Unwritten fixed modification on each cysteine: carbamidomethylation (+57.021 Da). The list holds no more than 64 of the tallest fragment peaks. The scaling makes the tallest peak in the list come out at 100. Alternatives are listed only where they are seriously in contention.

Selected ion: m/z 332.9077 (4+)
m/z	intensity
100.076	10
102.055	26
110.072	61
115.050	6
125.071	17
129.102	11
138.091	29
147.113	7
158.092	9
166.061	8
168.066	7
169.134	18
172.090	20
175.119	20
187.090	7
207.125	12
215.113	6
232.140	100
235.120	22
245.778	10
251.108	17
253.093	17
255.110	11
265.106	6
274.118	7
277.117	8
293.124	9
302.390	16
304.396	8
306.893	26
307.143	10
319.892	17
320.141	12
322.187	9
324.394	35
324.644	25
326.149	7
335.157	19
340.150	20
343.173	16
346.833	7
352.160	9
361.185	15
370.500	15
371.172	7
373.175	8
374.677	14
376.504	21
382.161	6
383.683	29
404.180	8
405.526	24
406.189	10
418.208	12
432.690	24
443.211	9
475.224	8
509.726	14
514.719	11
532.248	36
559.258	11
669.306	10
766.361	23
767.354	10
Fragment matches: [(102.06, "imm E"), (110.07, "imm H"), (115.05, "internal GG"), (158.09, "y1-NH3"), (172.09, "y3-H2O(2+)"), (175.12, "y1"), (207.13, "internal HP-CO"), (215.11, "y2-NH3"), (232.14, "y2"), (235.12, "internal HP"), (253.09, "internal DH"), (304.40, "y12(4+)"), (326.15, "y7-H2O(2+)"), (335.16, "y7(2+)"), (340.15, "y10(3+)"), (343.17, "y3-H2O"), (352.16, "internal VDH"), (361.19, "y3"), (373.18, "y11(3+)"), (374.68, "y8-H2O(2+)"), (383.68, "y8(2+)"), (405.53, "y12(3+)"), (418.21, "y4"), (443.21, "y9-H2O(2+)"), (475.22, "y5"), (509.73, "y10(2+)"), (532.25, "y6"), (559.26, "y11(2+)"), (669.31, "y7"), (766.36, "y8")]
Sequence: NPVDHPHGGGEGR
How sure: secure
Monoisotopic mass: 1327.6018 Da
Precursor error: -0.0 ppm
Matched intensity: 57%
Measured neutral mass: 1327.602 Da
Order taken from the database: D4-H5

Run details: Recorded for this sample: method: data-dependent acquisition. The digest was prepared with trypsin. MS2 fragmentation method: HCD.